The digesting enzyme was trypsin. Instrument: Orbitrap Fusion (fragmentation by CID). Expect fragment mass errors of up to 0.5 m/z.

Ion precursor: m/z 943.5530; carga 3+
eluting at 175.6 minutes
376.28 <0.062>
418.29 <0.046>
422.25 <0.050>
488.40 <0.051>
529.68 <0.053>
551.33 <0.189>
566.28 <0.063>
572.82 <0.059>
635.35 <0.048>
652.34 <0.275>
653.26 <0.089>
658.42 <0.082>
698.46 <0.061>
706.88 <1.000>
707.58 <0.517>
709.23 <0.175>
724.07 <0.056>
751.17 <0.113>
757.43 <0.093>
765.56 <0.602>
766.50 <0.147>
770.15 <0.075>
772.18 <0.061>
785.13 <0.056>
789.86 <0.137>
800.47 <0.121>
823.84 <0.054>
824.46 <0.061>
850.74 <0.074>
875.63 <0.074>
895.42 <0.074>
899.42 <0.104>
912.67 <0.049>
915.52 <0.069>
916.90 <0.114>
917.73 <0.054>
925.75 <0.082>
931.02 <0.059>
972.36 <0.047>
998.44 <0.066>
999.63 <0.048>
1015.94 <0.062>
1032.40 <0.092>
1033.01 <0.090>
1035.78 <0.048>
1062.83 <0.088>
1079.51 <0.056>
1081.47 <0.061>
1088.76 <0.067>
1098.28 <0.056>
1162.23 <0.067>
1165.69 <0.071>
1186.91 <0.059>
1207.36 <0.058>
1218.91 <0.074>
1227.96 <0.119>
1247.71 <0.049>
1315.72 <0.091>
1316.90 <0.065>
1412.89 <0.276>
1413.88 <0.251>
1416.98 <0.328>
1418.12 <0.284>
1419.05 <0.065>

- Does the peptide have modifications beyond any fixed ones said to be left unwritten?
  Yes: a TMT 6/10/11-plex tag on the N-terminus, oxidation to kynurenine on W20 and a TMT 6/10/11-plex tag on K21.

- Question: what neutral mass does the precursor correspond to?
  Take the m/z, subtract 1.00728, multiply what remains by 3, and you get 2827.637 Da.

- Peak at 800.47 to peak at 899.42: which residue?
  A residue mass of 99.07, that of valine (V), matches the observed gap of 98.95.

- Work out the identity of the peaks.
  376.28 -> y1 | 566.28 -> y2 | 800.47 -> y4 | 899.42 -> y5 | 998.44 -> y6 | 1412.89 -> y10 | 706.88 -> y10^2 | 1032.40 -> y16^2 | 652.34 -> b4 | 765.56 -> b5 | 1416.98 -> b11 | 709.23 -> b11^2 | 1088.76 -> b18^2 | 422.25 -> b2-H2O | 658.42 -> b10^2 or y9^2 | 757.43 -> y11^2 or b12^2 | 1315.72 -> y9 or b10 | 766.50 -> b5 M+1 | 999.63 -> y6 M+1 | 1413.88 -> y10 M+1 | 1418.12 -> b11 M+1

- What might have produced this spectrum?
    [TMT6plex]-LPVILPPVQETPPGYVVFSW[Trp->Kynurenin]K[TMT6plex] | 90%